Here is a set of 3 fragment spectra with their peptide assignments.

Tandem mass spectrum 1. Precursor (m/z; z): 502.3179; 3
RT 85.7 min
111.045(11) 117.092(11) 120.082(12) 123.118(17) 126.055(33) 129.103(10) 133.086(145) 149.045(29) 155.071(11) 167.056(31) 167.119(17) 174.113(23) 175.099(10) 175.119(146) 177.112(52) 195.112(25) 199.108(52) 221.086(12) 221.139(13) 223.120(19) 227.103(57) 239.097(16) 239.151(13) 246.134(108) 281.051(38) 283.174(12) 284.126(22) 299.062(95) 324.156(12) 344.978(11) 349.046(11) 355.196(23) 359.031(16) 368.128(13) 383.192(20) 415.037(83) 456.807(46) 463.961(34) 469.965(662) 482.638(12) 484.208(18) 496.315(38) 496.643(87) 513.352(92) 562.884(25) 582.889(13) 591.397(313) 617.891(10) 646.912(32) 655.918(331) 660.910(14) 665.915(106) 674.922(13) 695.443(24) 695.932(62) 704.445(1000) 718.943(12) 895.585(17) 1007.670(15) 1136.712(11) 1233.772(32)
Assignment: PPEGVLGALLRVKR
Confidence in the match: 99%
Alternative assignments: none in contention
Theoretical neutral mass: 1503.9249 Da
Peak annotations: y1 at 175.119; y8^2 at 456.807; y9^2 at 513.352; y10^2 at 562.884; y11^2 at 591.397; y12^2 at 655.918; y13^2 at 704.445; y13^3 at 469.965; b2 at 195.112; b3 at 324.156; b13^2 at 665.915; y8-NH3 at 895.585; y11-NH3^2 at 582.889; y12-H2O^2 at 646.912; y13-H2O^2 at 695.443; y13-NH3^2 at 695.932; a2 at 167.119; parent-H2O^3 at 496.315; parent-NH3^3 at 496.643; internal PE-CO at 199.108; internal PE at 227.103; internal PEG at 284.126; internal PEGV at 383.192

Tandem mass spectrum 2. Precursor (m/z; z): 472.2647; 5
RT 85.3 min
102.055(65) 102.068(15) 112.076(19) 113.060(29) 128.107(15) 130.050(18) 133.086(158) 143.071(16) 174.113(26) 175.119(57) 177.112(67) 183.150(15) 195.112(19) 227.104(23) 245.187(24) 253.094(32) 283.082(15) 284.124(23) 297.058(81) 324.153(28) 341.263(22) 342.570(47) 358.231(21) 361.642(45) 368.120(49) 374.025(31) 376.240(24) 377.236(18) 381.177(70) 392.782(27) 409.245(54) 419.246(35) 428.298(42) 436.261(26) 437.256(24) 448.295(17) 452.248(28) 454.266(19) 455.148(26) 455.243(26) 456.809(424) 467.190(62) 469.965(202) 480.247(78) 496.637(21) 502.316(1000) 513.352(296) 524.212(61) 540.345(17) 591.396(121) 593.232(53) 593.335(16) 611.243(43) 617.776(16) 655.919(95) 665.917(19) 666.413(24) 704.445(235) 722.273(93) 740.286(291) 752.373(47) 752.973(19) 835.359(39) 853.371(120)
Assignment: DHDVGSELPPEGVLGALLRVKR
Confidence in the match: 99%
Alternative assignments: none in contention
Theoretical neutral mass: 2356.2863 Da
Peak annotations: y1 at 175.119; y6^2 at 392.782; y7^2 at 428.298; y8^2 at 456.809; y9^2 at 513.352; y9^3 at 342.570; y11^2 at 591.396; y12^2 at 655.919; y13^2 at 704.445; y13^3 at 469.965; y14^2 at 752.973; y14^3 at 502.316; b2 at 253.094; b3 at 368.120; b4 at 467.190; b5 at 524.212; b6 at 611.243; b7 at 740.286; b8 at 853.371; y8-NH3^2 at 448.295; b6-H2O at 593.232; b7-H2O at 722.273; b7-H2O^2 at 361.642; b8-H2O at 835.359; internal PP at 195.112; internal PE at 227.104; internal PEG at 284.124; internal PPE at 324.153; internal PPEG at 381.177; internal PPEGV at 480.247; internal PPEGVL at 593.335; immonium E at 102.055

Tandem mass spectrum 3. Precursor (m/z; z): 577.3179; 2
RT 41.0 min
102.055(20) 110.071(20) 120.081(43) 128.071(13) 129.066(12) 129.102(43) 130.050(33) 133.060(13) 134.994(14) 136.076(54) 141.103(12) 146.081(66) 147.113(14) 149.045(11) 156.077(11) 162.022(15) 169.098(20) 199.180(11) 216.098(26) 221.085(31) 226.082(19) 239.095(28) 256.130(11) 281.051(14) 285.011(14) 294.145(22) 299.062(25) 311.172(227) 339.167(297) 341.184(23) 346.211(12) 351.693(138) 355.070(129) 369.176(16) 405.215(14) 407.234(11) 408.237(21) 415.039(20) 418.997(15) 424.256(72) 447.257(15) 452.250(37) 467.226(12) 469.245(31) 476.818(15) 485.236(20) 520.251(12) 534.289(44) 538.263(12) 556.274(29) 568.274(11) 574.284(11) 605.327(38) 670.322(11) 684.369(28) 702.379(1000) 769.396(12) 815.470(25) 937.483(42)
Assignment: (-17.03)-QNIIPASTGAAK
Confidence in the match: 98%
Alternative assignments: none in contention
Theoretical neutral mass: 1152.6139 Da
Peak annotations: y1 at 147.113; y4 at 346.211; y5 at 447.257; y6 at 534.289; y7 at 605.327; y8 at 702.379; y8^2 at 351.693; y9 at 815.470; y9^2 at 408.237; b2 at 226.082; b3 at 339.167; b4 at 452.250; y1-H2O at 129.102; y8-H2O at 684.369; a3 at 311.172; a4 at 424.256; internal GA at 129.066; internal PA-CO at 141.103; internal PA at 169.098; internal PAS at 256.130; internal PASTGA at 485.236

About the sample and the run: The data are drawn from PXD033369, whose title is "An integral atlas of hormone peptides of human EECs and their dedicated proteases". Sample organism: Homo sapiens. Lysates: urea lysis, methanol/chloroform peptide extraction; supernatants acidified. Reduction/alkylation, Oasis HLB SPE. Nano-LC C18 (Poroshell 50 cm), 95 min gradient, Orbitrap Exploris 480 DDA, stepped HCD. Conditions of this sample: genotype: CPE knockout. The peptides were analyzed without enzymatic digestion. Data acquired on Orbitrap Exploris 480.